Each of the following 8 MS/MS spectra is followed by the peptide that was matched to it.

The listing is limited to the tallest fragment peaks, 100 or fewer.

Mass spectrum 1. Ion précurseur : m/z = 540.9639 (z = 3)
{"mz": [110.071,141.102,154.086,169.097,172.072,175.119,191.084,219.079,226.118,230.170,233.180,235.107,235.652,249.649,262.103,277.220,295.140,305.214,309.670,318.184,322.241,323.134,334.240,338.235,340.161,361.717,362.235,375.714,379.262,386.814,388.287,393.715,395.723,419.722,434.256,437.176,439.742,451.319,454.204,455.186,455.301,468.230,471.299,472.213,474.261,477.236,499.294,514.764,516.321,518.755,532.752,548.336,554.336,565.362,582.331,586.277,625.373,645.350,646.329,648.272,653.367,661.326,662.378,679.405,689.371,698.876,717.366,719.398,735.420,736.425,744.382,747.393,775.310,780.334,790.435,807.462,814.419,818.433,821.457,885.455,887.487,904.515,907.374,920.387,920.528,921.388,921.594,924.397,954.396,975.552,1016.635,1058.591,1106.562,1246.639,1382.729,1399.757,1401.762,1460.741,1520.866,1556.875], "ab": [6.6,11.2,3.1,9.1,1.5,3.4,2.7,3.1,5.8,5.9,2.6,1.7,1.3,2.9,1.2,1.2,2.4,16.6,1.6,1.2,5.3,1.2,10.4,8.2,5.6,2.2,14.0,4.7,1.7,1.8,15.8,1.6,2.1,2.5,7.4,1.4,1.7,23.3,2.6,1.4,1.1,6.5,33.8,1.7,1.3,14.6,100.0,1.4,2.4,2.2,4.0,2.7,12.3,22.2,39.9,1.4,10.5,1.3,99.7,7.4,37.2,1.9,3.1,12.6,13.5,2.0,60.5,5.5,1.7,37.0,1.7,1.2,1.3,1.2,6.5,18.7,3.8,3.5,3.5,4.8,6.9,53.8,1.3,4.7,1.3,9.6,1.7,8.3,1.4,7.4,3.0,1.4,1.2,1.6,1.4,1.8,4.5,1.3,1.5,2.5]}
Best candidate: [+304.2071]-GHM[+15.9949]APAGNNK[+304.2071] - almost certain
Species: Mus musculus
Observed mass: 1619.870 Da
Fragment assignments:
m/z 110.071: immonium H
m/z 141.102: int(AP-CO)
m/z 169.097: int(AP)
m/z 172.072: int(GN)
m/z 191.084: int(M[+15.9949]A-CO)
m/z 219.079: int(M[+15.9949]A)
m/z 226.118: int(PAG)
m/z 305.214: tag ion
m/z 334.240: a1+
m/z 340.161: int(PAGN)
m/z 362.235: b1+
m/z 395.723: y5-NH3++
m/z 451.319: y1+
m/z 454.204: int(PAGNN)
m/z 471.299: a2+
m/z 499.294: b2+
m/z 548.336: y2-NH3+
m/z 565.362: y2+
m/z 582.331: b3-CH4SO+
m/z 646.329: b3+
m/z 653.367: b4-CH4SO+
m/z 662.378: y3-NH3+
m/z 679.405: y3+
m/z 689.371: a4+
m/z 717.366: b4+
m/z 719.398: y4-NH3+
m/z 736.425: y4+
m/z 790.435: y5-NH3+
m/z 807.462: y5+
m/z 814.419: b5+
m/z 821.457: b6-CH4SO+
m/z 885.455: b6+
m/z 887.487: y6-NH3+
m/z 904.515: y6+
m/z 975.552: y7+
m/z 1058.591: y8-CH4SO+
m/z 1106.562: b9-CH4SO+

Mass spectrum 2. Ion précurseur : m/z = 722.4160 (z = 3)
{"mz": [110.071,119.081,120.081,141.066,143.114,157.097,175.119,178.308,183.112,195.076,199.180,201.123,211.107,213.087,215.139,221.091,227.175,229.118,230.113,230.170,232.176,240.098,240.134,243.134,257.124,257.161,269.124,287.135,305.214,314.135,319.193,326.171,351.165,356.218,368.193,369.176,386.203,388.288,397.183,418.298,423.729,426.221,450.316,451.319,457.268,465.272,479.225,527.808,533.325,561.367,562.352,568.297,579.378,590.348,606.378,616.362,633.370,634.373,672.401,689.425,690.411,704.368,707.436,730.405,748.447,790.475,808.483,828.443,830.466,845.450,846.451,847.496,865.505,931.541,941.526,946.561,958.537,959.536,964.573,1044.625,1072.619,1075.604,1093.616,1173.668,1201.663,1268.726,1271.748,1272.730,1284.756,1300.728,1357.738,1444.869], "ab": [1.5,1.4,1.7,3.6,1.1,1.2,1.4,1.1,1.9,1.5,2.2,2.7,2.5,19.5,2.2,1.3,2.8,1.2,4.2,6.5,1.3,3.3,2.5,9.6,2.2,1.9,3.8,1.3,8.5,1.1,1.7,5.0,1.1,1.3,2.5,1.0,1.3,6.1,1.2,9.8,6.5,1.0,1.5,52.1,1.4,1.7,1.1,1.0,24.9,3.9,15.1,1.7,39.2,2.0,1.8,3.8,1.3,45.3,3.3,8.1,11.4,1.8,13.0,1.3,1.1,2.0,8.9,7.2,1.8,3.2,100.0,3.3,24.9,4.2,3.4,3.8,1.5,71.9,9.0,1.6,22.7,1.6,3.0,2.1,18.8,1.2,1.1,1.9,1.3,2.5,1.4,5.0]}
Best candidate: [+304.2071]-LDTPDLLEVGTQQK[+304.2071] - almost certain
Species: Mus musculus
Observed mass: 2164.226 Da
Fragment assignments:
m/z 157.097: int(VG)
m/z 199.180: int(LL-CO)
m/z 201.123: int(DL-CO)
m/z 213.087: int(PD)
m/z 215.139: int(LE-CO)
m/z 227.175: int(LL)
m/z 229.118: int(DL)
m/z 230.113: int(TQ)
m/z 243.134: int(LE)
m/z 257.124: int(QQ)
m/z 269.124: int(GTQ-H2O)
m/z 287.135: int(GTQ)
m/z 305.214: tag ion
m/z 314.135: int(DTP)
m/z 326.171: int(PDL)
m/z 356.218: int(LLE)
m/z 386.203: int(VGTQ)
m/z 418.298: b1+
m/z 451.319: y1+
m/z 533.325: b2+
m/z 561.367: y2-H2O+
m/z 562.352: y2-NH3+
m/z 568.297: int(PDLLE)
m/z 579.378: y2+
m/z 606.378: a3+
m/z 616.362: b3-H2O+
m/z 634.373: b3+
m/z 689.425: y3-H2O+
m/z 690.411: y3-NH3+
m/z 707.436: y3+
m/z 790.475: y4-H2O+
m/z 808.483: y4+
m/z 828.443: b5-H2O+
m/z 846.451: b5+
m/z 847.496: y5-H2O+
m/z 865.505: y5+
m/z 931.541: a6+
m/z 941.526: b6-H2O+
m/z 946.561: y6-H2O+
m/z 959.536: b6+
m/z 964.573: y6+
m/z 1044.625: a7+
m/z 1072.619: b7+
m/z 1075.604: y7-H2O+
m/z 1093.616: y7+
m/z 1173.668: a8+
m/z 1201.663: b8+
m/z 1272.730: a9+
m/z 1300.728: b9+

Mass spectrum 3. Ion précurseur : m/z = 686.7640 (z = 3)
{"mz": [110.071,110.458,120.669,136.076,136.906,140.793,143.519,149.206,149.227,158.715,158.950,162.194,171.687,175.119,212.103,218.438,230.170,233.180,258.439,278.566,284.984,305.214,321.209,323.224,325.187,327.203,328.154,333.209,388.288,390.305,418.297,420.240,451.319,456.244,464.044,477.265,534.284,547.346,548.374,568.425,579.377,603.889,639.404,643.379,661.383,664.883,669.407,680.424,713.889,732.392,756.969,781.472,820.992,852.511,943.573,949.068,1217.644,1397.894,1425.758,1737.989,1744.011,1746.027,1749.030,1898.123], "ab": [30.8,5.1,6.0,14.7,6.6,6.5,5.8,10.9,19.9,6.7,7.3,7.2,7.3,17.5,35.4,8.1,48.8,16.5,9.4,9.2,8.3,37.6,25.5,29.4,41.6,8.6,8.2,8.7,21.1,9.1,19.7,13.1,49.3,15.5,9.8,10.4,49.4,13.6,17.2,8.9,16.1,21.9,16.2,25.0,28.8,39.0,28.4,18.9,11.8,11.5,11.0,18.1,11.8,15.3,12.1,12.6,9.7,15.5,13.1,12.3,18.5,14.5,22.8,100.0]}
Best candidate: [+304.2071]-LQDK[+304.2071]LATTQK[+304.2071] - almost certain
Species: Mus musculus
Observed mass: 2057.270 Da
Fragment assignments:
m/z 305.214: tag ion
m/z 390.305: a1+
m/z 418.297: b1+
m/z 451.319: y1+
m/z 547.346: b4++
m/z 579.377: y2+
m/z 603.889: b5++
m/z 639.404: b6++
m/z 661.383: b3+
m/z 680.424: y3+
m/z 756.969: y8++
m/z 781.472: y4+
m/z 820.992: y9++
m/z 852.511: y5+
m/z 1397.894: y7+

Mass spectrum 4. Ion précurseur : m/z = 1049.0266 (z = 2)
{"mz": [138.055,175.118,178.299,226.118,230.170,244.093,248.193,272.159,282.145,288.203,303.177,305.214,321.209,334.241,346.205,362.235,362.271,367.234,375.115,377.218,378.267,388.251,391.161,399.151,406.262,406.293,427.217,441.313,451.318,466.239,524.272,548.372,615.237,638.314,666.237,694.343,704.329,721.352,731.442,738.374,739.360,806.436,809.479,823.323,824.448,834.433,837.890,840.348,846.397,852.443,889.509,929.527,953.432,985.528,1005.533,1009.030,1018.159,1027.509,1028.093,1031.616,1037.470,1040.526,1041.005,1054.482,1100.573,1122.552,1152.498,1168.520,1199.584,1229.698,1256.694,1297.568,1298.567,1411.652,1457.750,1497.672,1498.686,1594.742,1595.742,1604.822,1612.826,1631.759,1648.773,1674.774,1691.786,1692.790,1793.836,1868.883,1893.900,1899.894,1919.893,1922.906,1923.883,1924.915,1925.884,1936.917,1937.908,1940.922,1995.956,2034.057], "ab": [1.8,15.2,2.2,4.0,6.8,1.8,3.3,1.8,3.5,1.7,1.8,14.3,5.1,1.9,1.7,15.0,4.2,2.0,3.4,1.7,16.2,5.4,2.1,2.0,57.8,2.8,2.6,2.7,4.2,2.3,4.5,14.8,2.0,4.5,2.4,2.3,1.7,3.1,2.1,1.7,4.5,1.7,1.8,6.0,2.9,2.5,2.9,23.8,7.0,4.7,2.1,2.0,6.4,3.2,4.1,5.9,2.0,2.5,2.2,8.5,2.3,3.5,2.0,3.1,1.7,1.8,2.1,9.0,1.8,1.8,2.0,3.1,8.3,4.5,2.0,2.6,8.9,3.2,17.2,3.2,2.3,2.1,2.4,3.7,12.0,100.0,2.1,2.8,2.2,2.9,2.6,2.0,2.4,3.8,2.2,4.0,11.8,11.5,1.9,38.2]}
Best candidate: [+304.2071]-TPPSLENTLPQC[+45.9877]YQR - highly likely
Species: Mus musculus
Observed mass: 2096.039 Da
Fragment assignments:
m/z 175.118: y1+
m/z 282.145: int(PPS)
m/z 303.177: y2+
m/z 305.214: tag ion
m/z 375.115: int(PQC[+45.9877])
m/z 378.267: a1+
m/z 406.262: b1+
m/z 427.217: int(PSLE)
m/z 466.239: y3+
m/z 524.272: int(PPSLE)
m/z 615.237: y4+
m/z 638.314: int(PPSLEN)
m/z 666.237: int(PQC[+45.9877]YQ)
m/z 823.323: y6-NH3+
m/z 837.890: y14-NH3++
m/z 840.348: y6+
m/z 846.397: y14++
m/z 929.527: b6+
m/z 953.432: y7+
m/z 1054.482: y8+
m/z 1168.520: y9+
m/z 1297.568: y10+
m/z 1497.672: y12+
m/z 1594.742: y13+
m/z 1674.774: y14-NH3+
m/z 1691.786: y14+

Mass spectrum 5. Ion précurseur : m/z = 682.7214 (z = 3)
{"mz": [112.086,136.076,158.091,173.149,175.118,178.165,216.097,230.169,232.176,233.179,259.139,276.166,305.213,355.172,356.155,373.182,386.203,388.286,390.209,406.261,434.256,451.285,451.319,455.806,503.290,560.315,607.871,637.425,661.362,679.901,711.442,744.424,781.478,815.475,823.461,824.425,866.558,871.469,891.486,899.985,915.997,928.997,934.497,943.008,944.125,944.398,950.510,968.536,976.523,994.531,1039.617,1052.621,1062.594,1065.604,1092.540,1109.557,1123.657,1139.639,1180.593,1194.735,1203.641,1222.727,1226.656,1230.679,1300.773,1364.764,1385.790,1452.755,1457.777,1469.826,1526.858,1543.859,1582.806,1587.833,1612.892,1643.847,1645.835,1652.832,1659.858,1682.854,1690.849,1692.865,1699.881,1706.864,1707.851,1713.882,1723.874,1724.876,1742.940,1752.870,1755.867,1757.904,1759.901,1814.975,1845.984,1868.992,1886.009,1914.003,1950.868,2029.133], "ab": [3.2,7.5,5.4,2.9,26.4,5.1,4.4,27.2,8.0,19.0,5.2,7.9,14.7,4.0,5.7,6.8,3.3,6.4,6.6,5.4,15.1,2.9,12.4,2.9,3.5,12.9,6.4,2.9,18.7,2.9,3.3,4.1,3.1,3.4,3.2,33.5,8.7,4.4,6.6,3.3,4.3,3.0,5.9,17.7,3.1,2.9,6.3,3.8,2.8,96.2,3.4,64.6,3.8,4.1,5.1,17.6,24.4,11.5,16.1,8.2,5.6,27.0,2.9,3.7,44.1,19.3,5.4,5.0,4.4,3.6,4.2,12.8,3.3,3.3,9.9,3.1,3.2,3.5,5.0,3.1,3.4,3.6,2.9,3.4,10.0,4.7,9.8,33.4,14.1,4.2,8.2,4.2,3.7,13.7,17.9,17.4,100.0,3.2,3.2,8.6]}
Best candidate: [+304.2071]-EK[+304.2071]ADAVYTGLNTR - almost certain
Species: Mus musculus
Observed mass: 2045.142 Da
Fragment assignments:
m/z 112.086: immonium R-NH3
m/z 136.076: immonium Y
m/z 158.091: y1-NH3+
m/z 175.118: y1+
m/z 216.097: int(NT)
m/z 259.139: y2-NH3+
m/z 276.166: y2+
m/z 305.213: tag ion
m/z 373.182: y3-NH3+
m/z 386.203: int(TGLN)
m/z 390.209: y3+
m/z 406.261: a1+
m/z 434.256: b1+
m/z 503.290: y4+
m/z 560.315: y5+
m/z 661.362: y6+
m/z 824.425: y7+
m/z 866.558: b2+
m/z 976.523: y9-H2O+
m/z 994.531: y9+
m/z 1052.621: b4+
m/z 1092.540: y10-NH3+
m/z 1109.557: y10+
m/z 1123.657: b5+
m/z 1180.593: y11+
m/z 1194.735: a6+
m/z 1222.727: b6+
m/z 1385.790: b7+
m/z 1543.859: b9+
m/z 1612.892: y12+

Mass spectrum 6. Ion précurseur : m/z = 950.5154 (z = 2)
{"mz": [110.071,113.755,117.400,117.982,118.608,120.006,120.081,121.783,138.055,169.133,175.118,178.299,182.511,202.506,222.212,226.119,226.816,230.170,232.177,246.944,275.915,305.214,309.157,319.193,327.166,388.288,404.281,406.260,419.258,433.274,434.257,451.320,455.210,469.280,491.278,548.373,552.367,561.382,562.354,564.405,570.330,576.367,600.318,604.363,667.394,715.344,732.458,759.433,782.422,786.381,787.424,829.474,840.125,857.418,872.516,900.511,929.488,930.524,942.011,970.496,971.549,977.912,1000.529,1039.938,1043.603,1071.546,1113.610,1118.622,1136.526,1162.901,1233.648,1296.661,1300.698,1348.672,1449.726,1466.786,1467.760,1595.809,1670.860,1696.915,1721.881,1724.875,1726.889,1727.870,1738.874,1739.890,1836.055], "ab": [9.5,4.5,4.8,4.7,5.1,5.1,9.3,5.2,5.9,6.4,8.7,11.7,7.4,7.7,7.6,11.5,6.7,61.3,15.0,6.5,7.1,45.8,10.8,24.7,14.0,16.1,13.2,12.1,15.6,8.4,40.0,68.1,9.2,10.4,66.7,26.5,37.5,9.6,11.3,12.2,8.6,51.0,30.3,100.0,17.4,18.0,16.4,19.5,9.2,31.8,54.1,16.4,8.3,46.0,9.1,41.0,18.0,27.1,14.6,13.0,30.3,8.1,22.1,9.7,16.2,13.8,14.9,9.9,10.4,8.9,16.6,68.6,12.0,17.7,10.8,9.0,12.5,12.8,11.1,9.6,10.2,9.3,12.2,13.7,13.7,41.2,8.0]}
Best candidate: [+304.2071]-EGLPQTIAADC[+45.9877]K[+304.2071] - highly likely
Species: Mus musculus
Observed mass: 1899.016 Da
Fragment assignments:
m/z 226.119: int(PQ)
m/z 305.214: tag ion
m/z 309.157: int(PQT-H2O)
m/z 327.166: int(PQT)
m/z 406.260: a1+
m/z 434.257: b1+
m/z 451.320: y1+
m/z 491.278: b2+
m/z 576.367: a3+
m/z 600.318: y2+
m/z 604.363: b3+
m/z 715.344: y3+
m/z 786.381: y4+
m/z 829.474: b5+
m/z 857.418: y5+
m/z 930.524: b6+
m/z 970.496: y6+
m/z 1043.603: b7+
m/z 1071.546: y7+
m/z 1296.661: y9+
m/z 1300.698: b10+

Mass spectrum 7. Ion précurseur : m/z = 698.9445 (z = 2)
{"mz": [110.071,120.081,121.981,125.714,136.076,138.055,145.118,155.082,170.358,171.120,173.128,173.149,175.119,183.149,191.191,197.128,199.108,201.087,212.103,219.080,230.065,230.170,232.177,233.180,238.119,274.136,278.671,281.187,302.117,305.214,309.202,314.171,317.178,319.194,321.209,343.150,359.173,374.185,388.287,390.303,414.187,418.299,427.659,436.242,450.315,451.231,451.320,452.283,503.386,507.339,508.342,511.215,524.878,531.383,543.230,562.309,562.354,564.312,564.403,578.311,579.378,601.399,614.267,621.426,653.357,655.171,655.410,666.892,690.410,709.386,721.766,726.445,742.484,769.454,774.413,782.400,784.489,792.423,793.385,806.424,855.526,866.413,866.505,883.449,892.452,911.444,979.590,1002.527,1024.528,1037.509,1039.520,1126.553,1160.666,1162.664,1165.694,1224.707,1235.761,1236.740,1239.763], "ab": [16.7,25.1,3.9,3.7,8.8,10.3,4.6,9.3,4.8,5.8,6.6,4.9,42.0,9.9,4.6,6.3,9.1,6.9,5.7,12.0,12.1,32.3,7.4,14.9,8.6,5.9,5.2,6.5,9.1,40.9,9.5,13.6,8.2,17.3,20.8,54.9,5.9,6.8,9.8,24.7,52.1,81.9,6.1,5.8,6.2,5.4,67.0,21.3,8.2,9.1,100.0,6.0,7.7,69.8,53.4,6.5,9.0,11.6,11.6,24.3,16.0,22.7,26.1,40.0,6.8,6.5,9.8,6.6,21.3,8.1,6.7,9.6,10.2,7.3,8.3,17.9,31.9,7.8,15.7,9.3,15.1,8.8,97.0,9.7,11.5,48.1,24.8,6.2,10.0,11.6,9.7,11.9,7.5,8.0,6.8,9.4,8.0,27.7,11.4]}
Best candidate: [+304.2071]-LLPNFGK[+304.2071] - almost certain
Species: Mus musculus
Observed mass: 1395.874 Da
Fragment assignments:
m/z 120.081: immonium F
m/z 305.214: tag ion
m/z 359.173: int(PNF)
m/z 390.303: a1+
m/z 418.299: b1+
m/z 451.320: y1+
m/z 503.386: a2+
m/z 508.342: y2+
m/z 531.383: b2+
m/z 655.410: y3+
m/z 742.484: b4+
m/z 769.454: y4+
m/z 866.505: y5+
m/z 979.590: y6+

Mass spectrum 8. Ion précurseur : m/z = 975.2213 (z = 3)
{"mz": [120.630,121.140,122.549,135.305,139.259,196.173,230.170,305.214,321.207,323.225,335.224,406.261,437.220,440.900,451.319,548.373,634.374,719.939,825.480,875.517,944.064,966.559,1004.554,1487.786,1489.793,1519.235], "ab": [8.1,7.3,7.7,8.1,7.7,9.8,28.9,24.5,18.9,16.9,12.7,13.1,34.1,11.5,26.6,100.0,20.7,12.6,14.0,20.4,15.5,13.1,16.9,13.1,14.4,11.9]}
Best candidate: [+304.2071]-TVELQEK[+304.2071]PDLAESPTEPK[+304.2071] - highly likely
Species: Mus musculus
Observed mass: 2922.642 Da
Fragment assignments:
m/z 305.214: tag ion
m/z 406.261: b1+
m/z 451.319: y1+
m/z 548.373: y2+
m/z 634.374: b3+
m/z 875.517: b5+
m/z 1004.554: b6+
m/z 1487.786: y11+

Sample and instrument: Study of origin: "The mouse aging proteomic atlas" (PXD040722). Species sampled: Mus musculus. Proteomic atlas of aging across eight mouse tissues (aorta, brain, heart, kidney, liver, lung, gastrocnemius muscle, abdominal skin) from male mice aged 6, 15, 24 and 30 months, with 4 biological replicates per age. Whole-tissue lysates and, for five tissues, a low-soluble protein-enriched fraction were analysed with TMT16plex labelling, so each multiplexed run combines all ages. Digestion enzyme: trypsin. Which instrument? Orbitrap Fusion Lumos.